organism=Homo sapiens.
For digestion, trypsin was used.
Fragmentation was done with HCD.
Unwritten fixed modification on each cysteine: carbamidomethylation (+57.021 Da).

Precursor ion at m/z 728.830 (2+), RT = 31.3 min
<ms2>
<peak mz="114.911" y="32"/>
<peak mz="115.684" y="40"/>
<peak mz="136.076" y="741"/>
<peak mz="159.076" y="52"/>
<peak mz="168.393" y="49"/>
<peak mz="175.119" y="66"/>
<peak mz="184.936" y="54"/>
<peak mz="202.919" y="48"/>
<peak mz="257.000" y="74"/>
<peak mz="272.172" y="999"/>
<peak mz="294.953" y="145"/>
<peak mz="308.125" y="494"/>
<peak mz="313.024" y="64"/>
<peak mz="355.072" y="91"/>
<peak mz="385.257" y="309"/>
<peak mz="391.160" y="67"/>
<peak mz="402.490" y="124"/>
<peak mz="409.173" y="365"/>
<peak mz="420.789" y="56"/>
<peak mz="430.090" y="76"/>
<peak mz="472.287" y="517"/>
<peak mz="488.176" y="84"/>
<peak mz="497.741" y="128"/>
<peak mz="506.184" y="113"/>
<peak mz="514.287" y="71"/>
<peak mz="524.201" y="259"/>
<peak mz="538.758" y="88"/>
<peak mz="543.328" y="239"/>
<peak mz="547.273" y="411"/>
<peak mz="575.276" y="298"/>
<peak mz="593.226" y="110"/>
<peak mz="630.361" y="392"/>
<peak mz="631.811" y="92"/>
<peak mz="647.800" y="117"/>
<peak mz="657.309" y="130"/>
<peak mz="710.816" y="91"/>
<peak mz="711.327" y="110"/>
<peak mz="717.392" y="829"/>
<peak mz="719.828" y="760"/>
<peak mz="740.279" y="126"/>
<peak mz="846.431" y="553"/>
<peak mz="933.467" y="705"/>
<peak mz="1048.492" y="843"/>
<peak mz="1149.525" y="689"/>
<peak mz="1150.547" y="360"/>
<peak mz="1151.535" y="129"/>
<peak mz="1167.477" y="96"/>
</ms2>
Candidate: SGYTDSESSASLPR
Confidence: secure
Calculated monoisotopic mass: 1455.6478 Da
Share of listed intensity explained: 74%
Cleavages seen: 11 of 13
Protein match: DDB1- and CUL4-associated factor 5 (DCAF5, Q96JK2)
Residues: 454-467
Organism: Homo sapiens
Precursor neutral mass: 1455.645 Da
Residues the ladder does not order: S1-Y3
Fragment ions: y1 +R at 175.119 | y2 +P at 272.172 | y3 +L at 385.257 | y4 +S at 472.287 | y5 +A at 543.328 | y6 +S at 630.361 | y7 +S at 717.392 | y8 +E at 846.431 | y9 +S at 933.467 | y10 +D at 1048.492 | y11^2+ +T at 575.276 | b3 +SGY at 308.125 | b4 +T at 409.173 | b5 +D at 524.201 | b7 +SE at 740.279 | y12-H2O^2+ at 647.800 | b4-H2O at 391.160 | b5-H2O at 506.184 | b6-H2O at 593.226 | b12-H2O at 1167.477 | precursor-H2O^2+ at 719.828 | int(SA) at 159.076 | Imm-Y at 136.076